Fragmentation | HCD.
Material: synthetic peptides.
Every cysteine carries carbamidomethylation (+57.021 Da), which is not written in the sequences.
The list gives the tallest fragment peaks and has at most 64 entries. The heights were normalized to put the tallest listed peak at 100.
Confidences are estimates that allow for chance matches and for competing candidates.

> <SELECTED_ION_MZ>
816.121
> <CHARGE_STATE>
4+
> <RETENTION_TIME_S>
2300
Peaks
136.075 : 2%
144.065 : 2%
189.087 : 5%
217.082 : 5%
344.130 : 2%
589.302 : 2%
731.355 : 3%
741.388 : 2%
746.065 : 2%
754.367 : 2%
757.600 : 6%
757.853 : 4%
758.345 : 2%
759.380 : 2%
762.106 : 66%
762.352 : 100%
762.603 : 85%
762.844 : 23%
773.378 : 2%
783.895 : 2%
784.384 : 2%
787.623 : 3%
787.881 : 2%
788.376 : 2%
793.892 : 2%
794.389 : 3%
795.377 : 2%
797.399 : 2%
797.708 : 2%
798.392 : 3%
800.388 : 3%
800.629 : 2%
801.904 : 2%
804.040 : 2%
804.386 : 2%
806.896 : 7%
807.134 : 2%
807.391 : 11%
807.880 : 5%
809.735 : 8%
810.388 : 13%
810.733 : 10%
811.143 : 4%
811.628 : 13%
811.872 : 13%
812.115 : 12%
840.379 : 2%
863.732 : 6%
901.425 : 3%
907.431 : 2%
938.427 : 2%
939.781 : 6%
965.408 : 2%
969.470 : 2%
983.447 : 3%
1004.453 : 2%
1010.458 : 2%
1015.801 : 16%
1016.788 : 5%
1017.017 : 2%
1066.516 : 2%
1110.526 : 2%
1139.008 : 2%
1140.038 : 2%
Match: DTPMDIAQLPHLPEKTSESSETSDSESDSK
Confidence: weak
Fragment assignments: a2 at 189.087, b2 at 217.082, y28++++ at 762.106, y28++++ M+1 at 762.352, y28++++ M+2 at 762.603, precursor-NH3++++ at 811.872, precursor-NH3++++ M+1 at 812.115, y24+++ at 863.732, y25+++ at 901.425, y18++ at 965.408, y27+++ at 983.447, y28+++ at 1015.801, y21++ at 1139.008